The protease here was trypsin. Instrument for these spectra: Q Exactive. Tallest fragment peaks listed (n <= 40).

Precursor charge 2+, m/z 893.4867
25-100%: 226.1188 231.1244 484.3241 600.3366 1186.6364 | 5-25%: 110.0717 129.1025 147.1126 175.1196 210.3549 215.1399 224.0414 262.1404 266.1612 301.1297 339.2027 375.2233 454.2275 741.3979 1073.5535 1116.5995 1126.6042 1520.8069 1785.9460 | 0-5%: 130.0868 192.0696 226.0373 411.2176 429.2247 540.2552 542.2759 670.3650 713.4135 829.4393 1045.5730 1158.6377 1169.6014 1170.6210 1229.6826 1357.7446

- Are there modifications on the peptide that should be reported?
  None to report.

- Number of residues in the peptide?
  A total of 15 residues.

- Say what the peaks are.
  147.1126 (y1) | 262.1404 (y2) | 375.2233 (y3) | 600.3366 (y5) | 713.4135 (y6) | 1045.5730 (y9) | 1116.5995 (y10) | 1229.6826 (y11) | 1357.7446 (y12) | 1520.8069 (y13) | 829.4393 (y14(2+)) | 266.1612 (b2) | 429.2247 (b3) | 670.3650 (b5) | 741.3979 (b6) | 1073.5535 (b9) | 1186.6364 (b10) | 129.1025 (y1-H2O) | 130.0868 (y1-NH3) | 411.2176 (b3-H2O) | 540.2552 (b4-NH3) | 1169.6014 (b10-NH3) | 1158.6377 (a10) | 226.1188 (int PQ) | 301.1297 (int HY) | 339.2027 (int IPQ) | 454.2275 (int PQID) | 110.0717 (H immonium)

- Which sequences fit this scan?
  KHYQIAFNAIPQIDK 99%

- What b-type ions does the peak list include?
  b2, b3, b5, b6, b9 and b10.